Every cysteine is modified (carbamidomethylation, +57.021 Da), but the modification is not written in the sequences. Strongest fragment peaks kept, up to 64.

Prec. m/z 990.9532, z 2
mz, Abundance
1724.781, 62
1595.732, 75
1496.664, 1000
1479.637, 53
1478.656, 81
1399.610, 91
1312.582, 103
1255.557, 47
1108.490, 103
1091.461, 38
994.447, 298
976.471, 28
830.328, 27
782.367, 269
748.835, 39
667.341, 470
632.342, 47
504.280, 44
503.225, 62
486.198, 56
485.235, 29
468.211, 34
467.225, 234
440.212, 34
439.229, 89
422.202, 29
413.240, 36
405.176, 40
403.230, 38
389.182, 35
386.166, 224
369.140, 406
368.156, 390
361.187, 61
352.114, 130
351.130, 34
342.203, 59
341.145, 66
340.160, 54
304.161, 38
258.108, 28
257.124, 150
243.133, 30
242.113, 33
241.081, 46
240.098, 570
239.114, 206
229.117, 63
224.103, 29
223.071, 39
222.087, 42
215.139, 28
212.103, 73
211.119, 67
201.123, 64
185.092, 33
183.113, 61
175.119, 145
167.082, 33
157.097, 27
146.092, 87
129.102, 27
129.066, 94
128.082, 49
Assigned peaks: y1 +R = 175.119 | y2 +E = 304.161 | y3 +V = 403.230 | y4 +T = 504.280 | y5 +Y = 667.341 | y6 +D = 782.367 | y8 +PD = 994.447 | y9 +N = 1108.490 | y10 +F = 1255.557 | y11 +G = 1312.582 | y12 +S = 1399.610 | y13 +P = 1496.664 | y13^2 = 748.835 | y14 +V = 1595.732 | y15 +E = 1724.781 | b2 +QQ = 257.124 | b3 +E = 386.166 | b4 +V = 485.235 | y9-17 = 1091.461 | y13-18 = 1478.656 | y13-17 = 1479.637 | b2-18 = 239.114 | b2-17 = 240.098 | b3-18 = 368.156 | b3-17 = 369.140 | b4-18 = 467.225 | b4-17 = 468.211 | internal-PS-28 = 157.097 | internal-PS-18 = 167.082 | internal-TV-18 = 183.113 | internal-PS = 185.092 | internal-TV = 201.123 | internal-NP = 212.103 | internal-PSG-18 = 224.103 | internal-EV = 229.117 | internal-PSG = 242.113 | internal-QE = 258.108 | internal-PSGF = 389.182 | internal-PSGFN = 503.225
Proposed peptide: QQEVPSGFNPDDYTVER
Probability: 99%
PTMs: none | Formula: C85H125N23O32 | Calculated monoisotopic mass: 1979.8861 Da | Explained intensity: 82% | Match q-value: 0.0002 | Source protein: Protease II (ptrB, Q73KS7) | Measured neutral mass: 1979.892 Da

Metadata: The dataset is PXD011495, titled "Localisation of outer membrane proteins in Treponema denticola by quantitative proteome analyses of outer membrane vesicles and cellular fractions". Sample source (organism): Treponema denticola ATCC 35405. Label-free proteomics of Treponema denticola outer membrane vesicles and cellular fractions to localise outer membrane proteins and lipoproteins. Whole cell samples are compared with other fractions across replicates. Conditions of this sample: strain: ATCC 35405. Proteins were cut into peptides with trypsin. The instrument was Q Exactive.